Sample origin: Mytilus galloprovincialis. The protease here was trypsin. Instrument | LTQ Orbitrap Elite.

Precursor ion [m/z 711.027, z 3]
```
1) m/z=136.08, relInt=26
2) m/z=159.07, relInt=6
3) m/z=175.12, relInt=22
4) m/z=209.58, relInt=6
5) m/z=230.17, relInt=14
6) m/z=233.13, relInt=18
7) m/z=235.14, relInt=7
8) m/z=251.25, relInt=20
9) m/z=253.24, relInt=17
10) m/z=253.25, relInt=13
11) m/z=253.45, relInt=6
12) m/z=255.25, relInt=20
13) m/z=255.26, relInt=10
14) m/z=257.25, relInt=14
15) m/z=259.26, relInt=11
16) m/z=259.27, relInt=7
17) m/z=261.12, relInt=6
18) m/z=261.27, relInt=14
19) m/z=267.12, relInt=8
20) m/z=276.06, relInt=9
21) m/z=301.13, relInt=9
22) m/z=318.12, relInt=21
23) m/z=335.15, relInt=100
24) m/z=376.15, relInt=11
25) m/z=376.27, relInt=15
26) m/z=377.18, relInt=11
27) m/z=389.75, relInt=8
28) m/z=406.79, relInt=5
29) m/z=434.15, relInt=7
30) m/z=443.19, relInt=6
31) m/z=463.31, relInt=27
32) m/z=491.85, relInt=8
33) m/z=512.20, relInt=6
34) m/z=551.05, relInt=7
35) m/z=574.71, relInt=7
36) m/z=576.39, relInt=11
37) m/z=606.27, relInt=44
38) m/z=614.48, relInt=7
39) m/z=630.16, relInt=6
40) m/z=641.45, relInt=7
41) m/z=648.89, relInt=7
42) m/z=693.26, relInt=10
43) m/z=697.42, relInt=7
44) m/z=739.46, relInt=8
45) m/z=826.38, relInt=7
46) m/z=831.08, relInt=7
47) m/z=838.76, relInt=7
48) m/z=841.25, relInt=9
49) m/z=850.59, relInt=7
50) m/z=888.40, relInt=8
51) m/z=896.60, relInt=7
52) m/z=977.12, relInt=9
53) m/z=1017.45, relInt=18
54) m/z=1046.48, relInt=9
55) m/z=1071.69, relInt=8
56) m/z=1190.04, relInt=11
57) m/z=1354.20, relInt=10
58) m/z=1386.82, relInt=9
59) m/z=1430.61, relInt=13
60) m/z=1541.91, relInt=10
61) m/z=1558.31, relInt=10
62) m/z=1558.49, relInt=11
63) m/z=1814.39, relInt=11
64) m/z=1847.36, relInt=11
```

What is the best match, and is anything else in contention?
[+229.1629]-TC[+57.0215]DPQGELMMYISK[+229.1629] [99%]

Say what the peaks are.
606.27 b3, 463.31 y2, 136.08 imm(Y), 1017.45 b7, 376.27 y1, 230.17 cleaved tag, 576.39 y3, 739.46 y4, 888.40 b6